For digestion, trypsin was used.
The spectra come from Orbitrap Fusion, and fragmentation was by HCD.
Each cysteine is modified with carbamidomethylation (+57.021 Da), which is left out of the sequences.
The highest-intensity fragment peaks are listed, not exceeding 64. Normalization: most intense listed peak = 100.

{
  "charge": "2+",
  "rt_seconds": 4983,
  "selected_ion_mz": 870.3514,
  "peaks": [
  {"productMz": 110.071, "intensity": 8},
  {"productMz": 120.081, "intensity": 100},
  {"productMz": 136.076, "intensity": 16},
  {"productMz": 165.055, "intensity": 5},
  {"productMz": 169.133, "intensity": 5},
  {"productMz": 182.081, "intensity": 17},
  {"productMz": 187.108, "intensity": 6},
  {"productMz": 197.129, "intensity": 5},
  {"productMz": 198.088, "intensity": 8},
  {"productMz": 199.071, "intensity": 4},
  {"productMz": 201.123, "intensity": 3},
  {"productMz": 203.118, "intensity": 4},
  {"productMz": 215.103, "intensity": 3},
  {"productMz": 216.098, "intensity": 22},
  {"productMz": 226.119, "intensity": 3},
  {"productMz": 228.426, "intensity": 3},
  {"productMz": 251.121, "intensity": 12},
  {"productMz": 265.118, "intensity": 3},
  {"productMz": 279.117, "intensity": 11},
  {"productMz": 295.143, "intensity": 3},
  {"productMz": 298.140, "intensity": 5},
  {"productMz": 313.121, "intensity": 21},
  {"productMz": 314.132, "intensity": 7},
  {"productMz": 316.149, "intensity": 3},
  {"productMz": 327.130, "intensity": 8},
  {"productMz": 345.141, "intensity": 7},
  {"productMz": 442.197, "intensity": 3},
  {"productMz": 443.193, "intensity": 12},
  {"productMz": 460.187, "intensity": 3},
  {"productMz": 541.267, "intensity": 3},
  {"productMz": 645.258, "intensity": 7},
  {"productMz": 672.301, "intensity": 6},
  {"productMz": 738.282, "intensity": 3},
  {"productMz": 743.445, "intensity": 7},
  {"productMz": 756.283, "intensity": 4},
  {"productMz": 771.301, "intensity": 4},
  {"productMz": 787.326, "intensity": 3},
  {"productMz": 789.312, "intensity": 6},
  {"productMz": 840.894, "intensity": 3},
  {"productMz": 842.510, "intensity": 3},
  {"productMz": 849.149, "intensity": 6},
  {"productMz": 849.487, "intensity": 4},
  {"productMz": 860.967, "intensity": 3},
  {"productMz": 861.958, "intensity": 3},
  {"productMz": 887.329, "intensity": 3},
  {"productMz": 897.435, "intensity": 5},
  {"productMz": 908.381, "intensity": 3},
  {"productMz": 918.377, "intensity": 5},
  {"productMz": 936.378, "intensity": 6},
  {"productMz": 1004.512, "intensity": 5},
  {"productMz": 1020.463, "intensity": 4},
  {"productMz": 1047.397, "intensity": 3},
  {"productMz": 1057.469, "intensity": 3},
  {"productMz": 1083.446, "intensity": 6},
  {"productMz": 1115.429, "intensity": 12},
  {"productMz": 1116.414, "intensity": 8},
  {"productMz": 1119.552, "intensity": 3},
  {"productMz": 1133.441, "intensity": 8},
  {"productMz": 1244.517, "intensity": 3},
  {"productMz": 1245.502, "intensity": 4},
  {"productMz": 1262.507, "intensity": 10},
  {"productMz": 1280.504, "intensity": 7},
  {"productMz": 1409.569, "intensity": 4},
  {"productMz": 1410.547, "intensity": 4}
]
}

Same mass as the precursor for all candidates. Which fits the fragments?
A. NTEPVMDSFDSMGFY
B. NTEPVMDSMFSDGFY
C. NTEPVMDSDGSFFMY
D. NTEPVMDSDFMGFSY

Answer: C

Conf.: firm, 99%
What each peak is: 120.081 -> F immonium | 216.098 -> b2+ | 313.121 -> y2+ | 182.081 -> y1+ | 136.076 -> Y immonium | 1115.429 -> b11-H2O+ | 443.193 -> internal PVMD | 251.121 -> internal FM-CO | 279.117 -> internal FM | 1262.507 -> b12-H2O+ | 198.088 -> b2-H2O+ | 1116.414 -> b11-NH3+ | 327.130 -> b3-H2O+ | 1133.441 -> b11+ | 345.141 -> b3+ | 1280.504 -> b12+ | 645.258 -> internal PVMDSD | 672.301 -> b6+ | 197.129 -> internal PV | 169.133 -> internal PV-CO | 199.071 -> b2-NH3+ | 1410.547 -> b13-NH3+ | 1409.569 -> b13-H2O+ | 295.143 -> internal FF | 541.267 -> b5+ | 460.187 -> y3+ | 787.326 -> b7+ | 442.197 -> b4+